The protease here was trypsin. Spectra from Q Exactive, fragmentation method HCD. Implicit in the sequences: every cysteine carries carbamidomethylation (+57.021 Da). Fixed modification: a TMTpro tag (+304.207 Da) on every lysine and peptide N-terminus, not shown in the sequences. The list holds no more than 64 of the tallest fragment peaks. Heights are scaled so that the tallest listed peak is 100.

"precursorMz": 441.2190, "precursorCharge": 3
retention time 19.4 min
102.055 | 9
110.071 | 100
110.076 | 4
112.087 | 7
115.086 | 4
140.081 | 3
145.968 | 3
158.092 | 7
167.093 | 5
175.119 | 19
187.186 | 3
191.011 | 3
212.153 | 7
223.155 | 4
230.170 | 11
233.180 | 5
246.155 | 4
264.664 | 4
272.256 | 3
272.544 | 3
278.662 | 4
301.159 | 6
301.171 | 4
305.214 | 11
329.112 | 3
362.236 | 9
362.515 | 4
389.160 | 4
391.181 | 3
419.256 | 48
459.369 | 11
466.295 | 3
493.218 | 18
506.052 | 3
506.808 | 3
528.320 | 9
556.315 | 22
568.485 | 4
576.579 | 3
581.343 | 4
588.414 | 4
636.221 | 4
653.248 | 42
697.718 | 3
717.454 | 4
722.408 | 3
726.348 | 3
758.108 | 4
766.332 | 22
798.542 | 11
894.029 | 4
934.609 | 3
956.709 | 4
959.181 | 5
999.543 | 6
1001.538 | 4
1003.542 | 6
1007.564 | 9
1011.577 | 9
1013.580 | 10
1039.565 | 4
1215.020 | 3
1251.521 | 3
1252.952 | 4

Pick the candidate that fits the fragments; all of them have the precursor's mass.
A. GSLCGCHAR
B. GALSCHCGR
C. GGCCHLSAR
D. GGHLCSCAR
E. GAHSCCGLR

Final answer: D, GGHLCSCAR. Looking at matched b and y ions, we get 3 for A, 2 for B, 4 for C, 9 for D and 2 for E.

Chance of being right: 99%
Peak assignments: imm(H) at 110.071; imm(R-NH3) at 112.087; y1-NH3 at 158.092; y1 at 175.119; y2 at 246.155; b3++ at 278.662; whole tag at 305.214; b1 at 362.236; y3-NH3 at 389.160; b2 at 419.256; y4 at 493.218; a3 at 528.320; b3 at 556.315; y5-NH3 at 636.221; y5 at 653.248; y6 at 766.332